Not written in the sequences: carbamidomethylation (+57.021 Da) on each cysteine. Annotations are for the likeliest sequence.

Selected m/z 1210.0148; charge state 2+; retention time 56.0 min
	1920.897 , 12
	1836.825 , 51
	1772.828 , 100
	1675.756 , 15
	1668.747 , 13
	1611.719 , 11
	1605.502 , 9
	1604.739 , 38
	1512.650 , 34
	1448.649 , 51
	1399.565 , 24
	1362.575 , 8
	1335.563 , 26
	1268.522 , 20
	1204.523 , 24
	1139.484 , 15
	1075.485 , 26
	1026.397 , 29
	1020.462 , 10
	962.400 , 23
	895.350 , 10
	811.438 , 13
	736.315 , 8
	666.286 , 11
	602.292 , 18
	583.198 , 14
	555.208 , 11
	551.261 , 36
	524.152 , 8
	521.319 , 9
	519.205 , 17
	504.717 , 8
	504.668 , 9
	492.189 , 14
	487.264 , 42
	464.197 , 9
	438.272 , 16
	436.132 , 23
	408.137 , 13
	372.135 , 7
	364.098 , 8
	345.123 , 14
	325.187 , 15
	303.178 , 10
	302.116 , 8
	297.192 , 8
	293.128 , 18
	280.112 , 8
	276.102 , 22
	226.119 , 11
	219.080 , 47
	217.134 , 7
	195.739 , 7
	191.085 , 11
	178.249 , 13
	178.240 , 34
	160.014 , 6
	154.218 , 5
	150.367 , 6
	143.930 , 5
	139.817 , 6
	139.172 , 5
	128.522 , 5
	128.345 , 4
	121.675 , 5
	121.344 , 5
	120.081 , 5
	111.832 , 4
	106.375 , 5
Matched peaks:
551.261	y5
666.286	y6
895.350	y8
1026.397	y9
1139.484	y10
1268.522	y11
1399.565	y12
1512.650	y13
1611.719	y14
1668.747	y15
1836.825	y17
219.080	b2
276.102	b3
436.132	b4
583.198	b5
1020.462	b10
487.264	y5-CH4SO
602.292	y6-CH4SO
962.400	y9-CH4SO
1075.485	y10-CH4SO
1204.523	y11-CH4SO
1335.563	y12-CH4SO
1448.649	y13-CH4SO
1604.739	y15-CH4SO
1772.828	y17-CH4SO
372.135	b4-CH4SO
519.205	b5-CH4SO
191.085	a2
408.137	a4
555.208	a5
226.119	int PAG
325.187	int PAGV
438.272	int PAGVL
120.081	Imm-F
Proposed peptide: M[+15.9949]AGCFPAGVLMEIMNDDGTM[+15.9949]AR
Chance of being right: 0.99
Also possible: none close
Modified residues: oxidation on M1 and oxidation on M20
Chemical formula: C98H159N27O34S5
Calculated monoisotopic mass: 2418.0146 Da
Mass error: +0.2 ppm
Intensity explained: 72%
Bonds covered: 14 of 21
Species: Prevotella intermedia
Measured neutral mass: 2418.015 Da
Residues the ladder does not order: M1-A2, P6-A7, N15-D16, G18-R22

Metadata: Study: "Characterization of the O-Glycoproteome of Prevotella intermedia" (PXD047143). Taxon: Prevotella intermedia ATCC 25611 = DSM 20706. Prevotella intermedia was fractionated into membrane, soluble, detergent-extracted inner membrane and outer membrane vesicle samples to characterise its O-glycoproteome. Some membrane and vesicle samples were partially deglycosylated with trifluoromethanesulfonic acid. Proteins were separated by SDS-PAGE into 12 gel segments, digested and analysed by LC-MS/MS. Sample details: strain: ATCC 25611. Protease used: trypsin. Spectra from Orbitrap Fusion Lumos, fragmentation method HCD.